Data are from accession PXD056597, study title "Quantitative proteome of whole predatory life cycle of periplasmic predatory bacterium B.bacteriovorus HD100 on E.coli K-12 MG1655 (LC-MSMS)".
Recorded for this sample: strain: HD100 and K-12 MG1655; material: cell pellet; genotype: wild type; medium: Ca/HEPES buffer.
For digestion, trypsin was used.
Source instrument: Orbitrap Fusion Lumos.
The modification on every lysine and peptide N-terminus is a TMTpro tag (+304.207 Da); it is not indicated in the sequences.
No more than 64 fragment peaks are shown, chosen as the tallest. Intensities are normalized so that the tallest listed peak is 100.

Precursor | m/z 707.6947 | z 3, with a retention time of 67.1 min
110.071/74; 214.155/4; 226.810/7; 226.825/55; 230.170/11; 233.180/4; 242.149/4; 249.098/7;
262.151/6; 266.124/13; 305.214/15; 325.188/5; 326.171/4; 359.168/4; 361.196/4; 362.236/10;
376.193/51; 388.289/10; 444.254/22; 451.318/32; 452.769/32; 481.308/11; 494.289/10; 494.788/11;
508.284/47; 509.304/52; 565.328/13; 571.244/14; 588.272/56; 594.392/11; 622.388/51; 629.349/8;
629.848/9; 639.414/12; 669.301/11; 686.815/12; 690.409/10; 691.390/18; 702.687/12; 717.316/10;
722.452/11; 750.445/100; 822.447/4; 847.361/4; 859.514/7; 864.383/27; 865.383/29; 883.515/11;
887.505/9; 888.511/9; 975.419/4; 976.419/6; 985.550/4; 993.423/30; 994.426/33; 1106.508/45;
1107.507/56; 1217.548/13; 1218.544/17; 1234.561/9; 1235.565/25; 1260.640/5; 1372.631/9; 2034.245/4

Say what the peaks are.
y2 262.151
y3 376.193
y5 588.272
y6 717.316
y7 864.383
y8 993.423
y9 1106.508
y10 1234.561
b1 362.236
b2 509.304
b3 622.388
b4 750.445
b5 887.505
b5++ 444.254
b6++ 508.284
b8++ 629.349
y5-NH3 571.244
y7-NH3 847.361
y8-H2O 975.419
y10-NH3 1217.548
a2 481.308
a3 594.392
a4 722.452
a5 859.514
int. LQ-CO 214.155
int. LQ 242.149
int. QH 266.124
immonium H 110.071
tag ion 305.214
b8++ 13C 629.848
y7 13C 865.383
b5 13C 888.511
y8 13C 994.426
y9 13C 1107.507
y10-NH3 13C 1218.544

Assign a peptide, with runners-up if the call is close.
GFLQHQLEFEPDNSR (0.99)